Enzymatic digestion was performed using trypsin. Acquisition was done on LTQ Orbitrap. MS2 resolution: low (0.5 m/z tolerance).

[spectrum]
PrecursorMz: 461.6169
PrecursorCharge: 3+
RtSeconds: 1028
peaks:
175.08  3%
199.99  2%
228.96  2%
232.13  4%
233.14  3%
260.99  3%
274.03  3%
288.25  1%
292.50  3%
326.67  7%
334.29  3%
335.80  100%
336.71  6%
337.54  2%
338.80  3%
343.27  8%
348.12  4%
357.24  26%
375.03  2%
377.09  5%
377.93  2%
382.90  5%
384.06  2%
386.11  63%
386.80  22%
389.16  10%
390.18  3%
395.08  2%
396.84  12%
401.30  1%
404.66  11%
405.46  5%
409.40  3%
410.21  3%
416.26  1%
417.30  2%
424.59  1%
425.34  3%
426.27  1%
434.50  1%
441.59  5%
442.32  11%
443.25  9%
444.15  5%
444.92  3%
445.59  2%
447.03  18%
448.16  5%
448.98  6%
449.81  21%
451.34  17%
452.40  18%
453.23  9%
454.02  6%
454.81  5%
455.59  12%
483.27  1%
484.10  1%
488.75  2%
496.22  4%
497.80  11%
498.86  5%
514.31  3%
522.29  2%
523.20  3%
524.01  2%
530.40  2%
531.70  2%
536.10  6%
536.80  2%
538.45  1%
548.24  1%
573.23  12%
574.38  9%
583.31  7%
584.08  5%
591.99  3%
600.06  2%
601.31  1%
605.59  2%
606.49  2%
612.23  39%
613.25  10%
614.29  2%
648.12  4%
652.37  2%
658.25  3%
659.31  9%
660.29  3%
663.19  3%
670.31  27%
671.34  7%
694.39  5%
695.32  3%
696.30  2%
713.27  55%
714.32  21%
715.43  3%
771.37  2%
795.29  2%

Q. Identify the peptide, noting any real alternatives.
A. AKELGLTPLATIR
Match confidence: 0.99

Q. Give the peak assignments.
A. 175.08 [y1+], 335.80 [y6++], 357.24 [b7++], 386.11 [y7++], 389.16 [y3+], 390.18 [y3+ M+1], 396.84 [b8-H2O++], 455.59 [p-H2O+++], 497.80 [b10++], 573.23 [y5+], 612.23 [b6+], 613.25 [b6+ M+1], 670.31 [y6+], 671.34 [y6+ M+1], 713.27 [b7+], 714.32 [b7+ M+1], 771.37 [y7+]